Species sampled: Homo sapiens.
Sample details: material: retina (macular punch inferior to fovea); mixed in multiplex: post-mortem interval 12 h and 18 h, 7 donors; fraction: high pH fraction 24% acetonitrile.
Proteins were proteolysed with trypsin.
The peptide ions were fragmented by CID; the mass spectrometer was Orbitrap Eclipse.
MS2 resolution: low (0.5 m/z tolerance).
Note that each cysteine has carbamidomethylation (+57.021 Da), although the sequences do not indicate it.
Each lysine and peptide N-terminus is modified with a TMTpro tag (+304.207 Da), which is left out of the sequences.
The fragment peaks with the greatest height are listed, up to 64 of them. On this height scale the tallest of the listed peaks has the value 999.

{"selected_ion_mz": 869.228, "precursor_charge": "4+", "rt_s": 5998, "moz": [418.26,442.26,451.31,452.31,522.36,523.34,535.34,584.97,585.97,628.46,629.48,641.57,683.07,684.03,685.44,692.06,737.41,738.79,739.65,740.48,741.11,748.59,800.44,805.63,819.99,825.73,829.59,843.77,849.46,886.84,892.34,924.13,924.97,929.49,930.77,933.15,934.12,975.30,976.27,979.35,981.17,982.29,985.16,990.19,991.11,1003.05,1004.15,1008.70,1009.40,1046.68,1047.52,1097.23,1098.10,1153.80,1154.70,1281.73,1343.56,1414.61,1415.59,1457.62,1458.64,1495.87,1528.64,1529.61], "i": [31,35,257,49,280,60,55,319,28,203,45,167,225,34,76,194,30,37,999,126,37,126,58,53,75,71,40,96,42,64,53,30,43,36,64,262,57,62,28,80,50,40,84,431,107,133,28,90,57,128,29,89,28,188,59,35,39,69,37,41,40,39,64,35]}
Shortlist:
#1 LPIPESQVITINPELPVEEAAEDYAK	almost certain
Modifications: only the fixed ones
Chemical formula: C145[13C]14H255N31[15N]4O50
Protein match: 6-phosphogluconolactonase (PGLS, O95336)
Species: Homo sapiens
Order taken from the database: P2-I3, P4-V8, P13-E14, P16-A21
Fragment assignments: {"451.31": "y1+", "522.36": "y2+", "685.44": "y3+", "800.44": "y4+", "929.49": "y5+", "819.99": "y12++", "933.15": "y14++", "990.19": "y15++", "1046.68": "y16++", "1097.23": "y17++", "1153.80": "y18++", "418.26": "b1+", "628.46": "b3+", "584.97": "b8++", "1281.73": "b9+", "641.57": "b9++", "692.06": "b10++", "1495.87": "b11+", "748.59": "b11++", "975.30": "b15++", "739.65": "b11-H2O++", "452.31": "y1+ iso1", "523.34": "y2+ iso1", "629.48": "b3+ iso1"}